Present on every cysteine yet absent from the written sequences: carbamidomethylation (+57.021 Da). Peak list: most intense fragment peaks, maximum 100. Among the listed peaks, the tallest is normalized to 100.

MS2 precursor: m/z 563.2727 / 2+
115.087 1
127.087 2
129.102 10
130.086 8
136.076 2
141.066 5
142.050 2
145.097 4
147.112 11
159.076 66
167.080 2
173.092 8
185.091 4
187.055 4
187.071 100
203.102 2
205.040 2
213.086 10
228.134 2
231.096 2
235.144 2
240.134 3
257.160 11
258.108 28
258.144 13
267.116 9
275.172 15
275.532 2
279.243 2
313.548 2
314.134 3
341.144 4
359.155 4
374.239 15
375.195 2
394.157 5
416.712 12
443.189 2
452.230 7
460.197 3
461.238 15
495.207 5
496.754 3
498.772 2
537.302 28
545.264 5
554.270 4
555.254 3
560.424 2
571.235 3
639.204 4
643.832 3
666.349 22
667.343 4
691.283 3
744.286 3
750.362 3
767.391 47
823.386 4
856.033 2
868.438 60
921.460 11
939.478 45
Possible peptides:
1. DAATTEYVQK - 0.99
PTMs: none | Calculated monoisotopic mass: 1124.5350 Da | Intensity explained: 86% | Bond coverage: 8 of 9 | Protein match: Fructose-1,6-bisphosphatase isozyme 2 (FBP2, O00757) | Protein positions: 221-230 | Species: Homo sapiens
Interpreted peaks:
187.071 b2
159.076 a2
868.438 y7
767.391 y6
939.478 y8
537.302 y4
258.108 b3
666.349 y5
461.238 y8-H2O++
374.239 y3
275.172 y2
258.144 y2-NH3
147.112 y1
257.160 y2-H2O
921.460 y8-H2O
129.102 y1-H2O
213.086 internal TE-H2O
173.092 internal AT
130.086 y1-NH3
495.207 internal TTEY
394.157 internal TEY
359.155 b4
554.270 precursor-H2O++
145.097 internal AT-CO
341.144 b4-H2O
185.091 internal TT-H2O
750.362 y6-NH3
496.754 y9-H2O++
571.235 b6-H2O
460.197 b5
231.096 internal TE
375.195 y6-H2O++
203.102 internal TT
136.076 imm(Y)
228.134 internal VQ

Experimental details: Organism of origin: Homo sapiens. Peptides were fragmented with HCD.